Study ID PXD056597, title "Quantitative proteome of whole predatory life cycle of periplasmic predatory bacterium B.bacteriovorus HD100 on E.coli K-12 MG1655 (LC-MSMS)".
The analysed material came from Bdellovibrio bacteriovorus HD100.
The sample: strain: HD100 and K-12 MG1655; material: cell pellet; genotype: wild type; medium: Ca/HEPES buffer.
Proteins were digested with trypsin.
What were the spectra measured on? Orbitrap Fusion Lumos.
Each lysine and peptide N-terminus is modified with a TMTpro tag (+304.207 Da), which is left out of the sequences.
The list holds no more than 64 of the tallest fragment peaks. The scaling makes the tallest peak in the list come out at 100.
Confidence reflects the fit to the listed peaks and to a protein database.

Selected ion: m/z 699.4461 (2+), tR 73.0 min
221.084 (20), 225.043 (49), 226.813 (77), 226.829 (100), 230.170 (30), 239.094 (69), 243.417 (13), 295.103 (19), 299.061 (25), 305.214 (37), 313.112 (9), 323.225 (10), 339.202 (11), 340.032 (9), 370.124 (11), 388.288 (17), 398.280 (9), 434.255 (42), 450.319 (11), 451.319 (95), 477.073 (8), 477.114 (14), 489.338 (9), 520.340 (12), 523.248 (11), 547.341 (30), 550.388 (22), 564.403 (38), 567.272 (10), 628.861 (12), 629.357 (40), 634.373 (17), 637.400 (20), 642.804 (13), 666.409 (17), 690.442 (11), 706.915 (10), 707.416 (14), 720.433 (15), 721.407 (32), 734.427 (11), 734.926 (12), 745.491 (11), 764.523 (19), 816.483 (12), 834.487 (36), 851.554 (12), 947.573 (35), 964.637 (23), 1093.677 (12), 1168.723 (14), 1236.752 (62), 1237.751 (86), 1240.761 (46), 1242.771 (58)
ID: ELSSILK (likely); alternatively ELSSLIK (long shot)
Annotation for the leading candidate:
- intact tag, 305.214
- b1+, 434.255
- y1+, 451.319
- b2+, 547.341
- y2+, 564.403
- b3+, 634.373
- p-H2O++, 690.442
- b4+, 721.407
- y4+, 764.523
- b5-H2O+, 816.483
- b5+, 834.487
- y5+, 851.554
- b6+, 947.573
- y6+, 964.637